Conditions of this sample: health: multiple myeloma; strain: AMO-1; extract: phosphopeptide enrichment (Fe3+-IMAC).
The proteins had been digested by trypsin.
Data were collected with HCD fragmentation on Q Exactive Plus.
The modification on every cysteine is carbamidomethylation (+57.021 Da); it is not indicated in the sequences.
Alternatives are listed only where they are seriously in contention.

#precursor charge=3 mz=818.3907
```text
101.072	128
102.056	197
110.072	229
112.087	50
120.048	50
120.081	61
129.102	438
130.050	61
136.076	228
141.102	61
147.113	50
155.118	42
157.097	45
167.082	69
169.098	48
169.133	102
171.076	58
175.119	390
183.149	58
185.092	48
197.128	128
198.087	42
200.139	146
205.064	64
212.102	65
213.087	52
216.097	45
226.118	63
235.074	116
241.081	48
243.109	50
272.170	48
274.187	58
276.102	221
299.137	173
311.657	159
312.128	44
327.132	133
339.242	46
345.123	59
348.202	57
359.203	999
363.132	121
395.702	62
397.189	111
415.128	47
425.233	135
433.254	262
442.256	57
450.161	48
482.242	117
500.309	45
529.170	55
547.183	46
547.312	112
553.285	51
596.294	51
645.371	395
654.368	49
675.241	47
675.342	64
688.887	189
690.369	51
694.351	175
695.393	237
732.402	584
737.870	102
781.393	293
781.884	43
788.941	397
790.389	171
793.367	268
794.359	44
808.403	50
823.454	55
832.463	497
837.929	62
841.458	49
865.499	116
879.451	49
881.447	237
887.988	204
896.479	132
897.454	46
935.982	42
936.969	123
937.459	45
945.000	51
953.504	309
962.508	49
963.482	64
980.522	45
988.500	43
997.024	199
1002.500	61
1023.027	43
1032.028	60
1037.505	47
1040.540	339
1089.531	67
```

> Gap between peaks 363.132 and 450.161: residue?
The two peaks differ by 87.029; this matches serine (S), residue mass 87.032.

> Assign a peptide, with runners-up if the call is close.
AGM[Oxidation]SSNQSISSPVLDAVPRT[Phospho]PSR - secure, 98%

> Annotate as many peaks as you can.
a2: 101.072
imm. R-NH3: 112.087
int SP-CO: 157.097
int SP-H2O: 167.082
int PV-CO: 169.133
y1: 175.119
int SP: 185.092
int PV: 197.128
int QS-H2O: 198.087
int GM[Oxidation]: 205.064
b3-CH4SO: 212.102
int QS: 216.097
int M[Oxidation]S: 235.074
int NQ: 243.109
b3: 276.102
b4-H2O: 345.123
y6-H3PO4^2: 348.202
y3: 359.203
b4: 363.132
y6^2: 397.189
y8-H3PO4^2: 433.254
b5: 450.161
y8^2: 482.242
b6-NH3: 547.183
y10-H3PO4^2: 547.312
y10^2: 596.294
y12-H3PO4^2: 645.371
b7-NH3: 675.241
y13-H3PO4^2: 688.887
y12^2: 694.351
y6-H3PO4: 695.393
y14-H3PO4^2: 732.402
y13^2: 737.870
y14^2: 781.393
y15-H3PO4^2: 788.941
y6: 793.367
y16-H3PO4^2: 832.463
y15^2: 837.929
y8-H3PO4: 865.499
y16^2: 881.447
y17-H3PO4^2: 896.479
y17-NH3^2: 936.969
y18-H3PO4^2: 953.504
y8: 963.482
y9-H3PO4: 980.522
y19-H3PO4^2: 997.024
y18^2: 1002.500
y19-NH3^2: 1037.505
y20-H3PO4^2: 1040.540
y20^2: 1089.531

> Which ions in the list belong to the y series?
y1, y3, y6, y8, y10, y12, y13, y14, y15, y16, y18 and y20.

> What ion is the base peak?
Ion y3 is the peak at m/z 359.203: the last 3 residues (PSR), charge 1+.

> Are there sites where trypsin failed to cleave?
missed=1; after R19.